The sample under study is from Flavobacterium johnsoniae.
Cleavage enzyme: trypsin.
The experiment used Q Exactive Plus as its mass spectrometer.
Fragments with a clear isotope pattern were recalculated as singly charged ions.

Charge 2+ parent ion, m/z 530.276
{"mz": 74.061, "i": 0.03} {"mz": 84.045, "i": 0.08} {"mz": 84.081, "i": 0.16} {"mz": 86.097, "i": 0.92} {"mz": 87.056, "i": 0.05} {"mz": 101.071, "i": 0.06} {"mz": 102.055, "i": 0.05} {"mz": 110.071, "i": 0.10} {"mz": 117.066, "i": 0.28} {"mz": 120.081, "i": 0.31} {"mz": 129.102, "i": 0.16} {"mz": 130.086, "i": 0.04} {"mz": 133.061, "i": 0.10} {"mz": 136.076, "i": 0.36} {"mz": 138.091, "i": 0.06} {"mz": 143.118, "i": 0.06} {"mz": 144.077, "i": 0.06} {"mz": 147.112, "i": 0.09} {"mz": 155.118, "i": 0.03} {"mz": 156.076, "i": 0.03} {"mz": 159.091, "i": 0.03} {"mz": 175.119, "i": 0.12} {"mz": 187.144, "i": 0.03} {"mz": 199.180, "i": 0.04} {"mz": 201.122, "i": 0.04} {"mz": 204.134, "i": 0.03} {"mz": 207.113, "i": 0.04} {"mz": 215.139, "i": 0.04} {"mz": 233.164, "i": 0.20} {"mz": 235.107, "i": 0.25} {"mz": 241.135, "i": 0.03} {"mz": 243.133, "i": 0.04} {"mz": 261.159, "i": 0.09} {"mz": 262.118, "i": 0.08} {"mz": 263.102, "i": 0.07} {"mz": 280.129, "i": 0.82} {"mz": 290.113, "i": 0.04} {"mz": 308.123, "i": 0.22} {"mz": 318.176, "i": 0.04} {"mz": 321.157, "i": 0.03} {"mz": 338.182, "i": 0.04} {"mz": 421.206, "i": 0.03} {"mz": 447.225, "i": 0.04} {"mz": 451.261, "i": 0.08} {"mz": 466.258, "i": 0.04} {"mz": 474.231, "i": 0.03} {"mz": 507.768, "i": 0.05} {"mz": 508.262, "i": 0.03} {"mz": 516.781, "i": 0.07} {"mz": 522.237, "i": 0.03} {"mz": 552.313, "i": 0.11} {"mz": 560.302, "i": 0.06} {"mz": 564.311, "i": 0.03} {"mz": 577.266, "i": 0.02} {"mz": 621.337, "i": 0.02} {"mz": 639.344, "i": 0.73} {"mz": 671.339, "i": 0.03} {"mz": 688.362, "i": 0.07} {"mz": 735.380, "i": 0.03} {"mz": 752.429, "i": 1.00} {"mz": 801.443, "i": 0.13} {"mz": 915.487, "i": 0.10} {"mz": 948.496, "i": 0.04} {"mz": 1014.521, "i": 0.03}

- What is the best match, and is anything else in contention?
  [+57.0215]-SYLSTLYR [good]

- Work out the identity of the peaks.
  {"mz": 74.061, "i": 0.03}[T immonium] {"mz": 84.045, "i": 0.08}[?] {"mz": 84.081, "i": 0.16}[?] {"mz": 86.097, "i": 0.92}[L/I immonium] {"mz": 87.056, "i": 0.05}[?] {"mz": 101.071, "i": 0.06}[?] {"mz": 102.055, "i": 0.05}[?] {"mz": 110.071, "i": 0.10}[?] {"mz": 117.066, "i": 0.28}[a1] {"mz": 120.081, "i": 0.31}[?] {"mz": 129.102, "i": 0.16}[?] {"mz": 130.086, "i": 0.04}[?] {"mz": 133.061, "i": 0.10}[?] {"mz": 136.076, "i": 0.36}[Y immonium] {"mz": 138.091, "i": 0.06}[?] {"mz": 143.118, "i": 0.06}[?] {"mz": 144.077, "i": 0.06}[?] {"mz": 147.112, "i": 0.09}[?] {"mz": 155.118, "i": 0.03}[?] {"mz": 156.076, "i": 0.03}[?] {"mz": 159.091, "i": 0.03}[?] {"mz": 175.119, "i": 0.12}[y1] {"mz": 187.144, "i": 0.03}[TL-CO internal] {"mz": 199.180, "i": 0.04}[?] {"mz": 201.122, "i": 0.04}[LS internal] {"mz": 204.134, "i": 0.03}[?] {"mz": 207.113, "i": 0.04}[?] {"mz": 215.139, "i": 0.04}[TL internal] {"mz": 233.164, "i": 0.20}[?] {"mz": 235.107, "i": 0.25}[?] {"mz": 241.135, "i": 0.03}[?] {"mz": 243.133, "i": 0.04}[?] {"mz": 261.159, "i": 0.09}[?] {"mz": 262.118, "i": 0.08}[?] {"mz": 263.102, "i": 0.07}[?] {"mz": 280.129, "i": 0.82}[a2] {"mz": 290.113, "i": 0.04}[b2-H2O] {"mz": 308.123, "i": 0.22}[b2] {"mz": 318.176, "i": 0.04}[?] {"mz": 321.157, "i": 0.03}[y2-NH3] {"mz": 338.182, "i": 0.04}[y2] {"mz": 421.206, "i": 0.03}[b3] {"mz": 447.225, "i": 0.04}[?] {"mz": 451.261, "i": 0.08}[y3] {"mz": 466.258, "i": 0.04}[?] {"mz": 474.231, "i": 0.03}[?] {"mz": 507.768, "i": 0.05}[?] {"mz": 508.262, "i": 0.03}[?] {"mz": 516.781, "i": 0.07}[?] {"mz": 522.237, "i": 0.03}[?] {"mz": 552.313, "i": 0.11}[y4] {"mz": 560.302, "i": 0.06}[?] {"mz": 564.311, "i": 0.03}[?] {"mz": 577.266, "i": 0.02}[?] {"mz": 621.337, "i": 0.02}[y5-H2O] {"mz": 639.344, "i": 0.73}[y5] {"mz": 671.339, "i": 0.03}[?] {"mz": 688.362, "i": 0.07}[?] {"mz": 735.380, "i": 0.03}[?] {"mz": 752.429, "i": 1.00}[y6] {"mz": 801.443, "i": 0.13}[?] {"mz": 915.487, "i": 0.10}[y7] {"mz": 948.496, "i": 0.04}[?] {"mz": 1014.521, "i": 0.03}[?]

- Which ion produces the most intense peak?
  The signal at m/z 752.429 is annotated y6: the last 6 residues (LSTLYR), charge 1+.

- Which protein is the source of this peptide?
  Tetratricopeptide repeat protein (BKM63_04500, A0A1J7BXW9), residues 498 to 505 (not unique: other genes encoding it, 1).

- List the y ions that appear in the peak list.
  y1, y2, y3, y4, y5, y6 and y7.